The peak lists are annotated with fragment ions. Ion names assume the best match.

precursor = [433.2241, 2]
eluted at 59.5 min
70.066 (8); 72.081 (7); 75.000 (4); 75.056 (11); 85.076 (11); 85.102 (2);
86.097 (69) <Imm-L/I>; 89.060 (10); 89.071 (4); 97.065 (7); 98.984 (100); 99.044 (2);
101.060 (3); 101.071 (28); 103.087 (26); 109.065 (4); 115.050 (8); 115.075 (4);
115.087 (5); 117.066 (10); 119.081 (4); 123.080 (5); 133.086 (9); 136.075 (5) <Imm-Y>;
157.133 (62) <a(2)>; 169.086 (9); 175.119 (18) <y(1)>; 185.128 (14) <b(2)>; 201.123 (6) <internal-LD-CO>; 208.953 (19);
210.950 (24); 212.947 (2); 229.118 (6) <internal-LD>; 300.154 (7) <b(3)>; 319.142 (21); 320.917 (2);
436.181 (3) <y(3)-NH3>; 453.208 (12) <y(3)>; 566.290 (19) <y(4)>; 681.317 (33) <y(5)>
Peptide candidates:
- ALDLYDR 0.95
Formula: C38H60N10O13
Monoisotopic mass: 864.4341 Da
Precursor mass error: -0.6 ppm
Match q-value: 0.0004
Protein match: Suppressor of forked domain-containing protein (CHLRE_16g670300v5, A0A2K3CUA0)
Residues: 629-635
Organism: Chlamydomonas reinhardtii
Measured neutral mass: 864.434 Da
Order taken from the database: A1-L2, Y5-D6

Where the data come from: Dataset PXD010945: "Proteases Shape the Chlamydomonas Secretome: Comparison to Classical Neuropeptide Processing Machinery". The biological source of the sample is Chlamydomonas reinhardtii. The sample: material: soluble secretome of mating gametes; extract: SDS-PAGE gel slice, tryptic digest. Protease used: trypsin. Acquired on Orbitrap Fusion.